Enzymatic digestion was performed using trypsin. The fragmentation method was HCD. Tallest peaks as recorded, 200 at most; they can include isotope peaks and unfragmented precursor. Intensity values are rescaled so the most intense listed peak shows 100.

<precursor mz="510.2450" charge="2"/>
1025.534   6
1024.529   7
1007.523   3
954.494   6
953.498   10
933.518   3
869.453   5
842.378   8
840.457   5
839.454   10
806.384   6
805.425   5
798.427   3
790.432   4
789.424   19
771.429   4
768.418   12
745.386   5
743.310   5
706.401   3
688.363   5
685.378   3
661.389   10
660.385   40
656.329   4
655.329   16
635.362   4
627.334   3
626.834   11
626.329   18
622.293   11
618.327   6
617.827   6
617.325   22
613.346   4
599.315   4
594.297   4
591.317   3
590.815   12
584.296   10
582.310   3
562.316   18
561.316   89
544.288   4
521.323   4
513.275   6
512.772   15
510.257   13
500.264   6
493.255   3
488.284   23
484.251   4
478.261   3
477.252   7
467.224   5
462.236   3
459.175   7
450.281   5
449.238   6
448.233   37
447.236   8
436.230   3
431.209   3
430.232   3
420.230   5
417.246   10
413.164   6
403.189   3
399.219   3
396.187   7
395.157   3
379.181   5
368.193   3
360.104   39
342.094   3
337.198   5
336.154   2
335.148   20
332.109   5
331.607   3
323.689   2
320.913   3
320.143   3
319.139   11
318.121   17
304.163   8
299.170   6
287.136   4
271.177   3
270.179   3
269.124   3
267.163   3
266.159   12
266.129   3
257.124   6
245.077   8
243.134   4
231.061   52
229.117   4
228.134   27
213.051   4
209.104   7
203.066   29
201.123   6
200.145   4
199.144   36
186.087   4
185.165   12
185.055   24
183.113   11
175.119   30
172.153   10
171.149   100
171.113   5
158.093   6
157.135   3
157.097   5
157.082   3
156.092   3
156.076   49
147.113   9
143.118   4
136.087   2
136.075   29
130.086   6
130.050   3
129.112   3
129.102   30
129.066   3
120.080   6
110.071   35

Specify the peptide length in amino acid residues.
Length: 8 residues.

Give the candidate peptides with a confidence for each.
DDEVLIC(+57.02)R
Estimated confidence: 99%

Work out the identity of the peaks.
129.112 imm(R)
158.093 y1-NH3+
175.119 y1+
203.066 a2+
213.051 b2-H2O+
231.061 b2+
318.121 y2-NH3+
332.109 a3+
335.148 y2+
336.154 y2+ 13C
342.094 b3-H2O+
360.104 b3+
431.209 y3-NH3+
448.233 y3+
449.238 y3+ 13C
459.175 b4+
544.288 y4-NH3+
561.316 y4+
562.316 y4+ 13C
660.385 y5+
661.389 y5+ 13C
789.424 y6+
790.432 y6+ 13C

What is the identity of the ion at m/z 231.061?
Assignment for m/z 231.061: b2+, i.e. the first 2 residues (DD), charge 1+.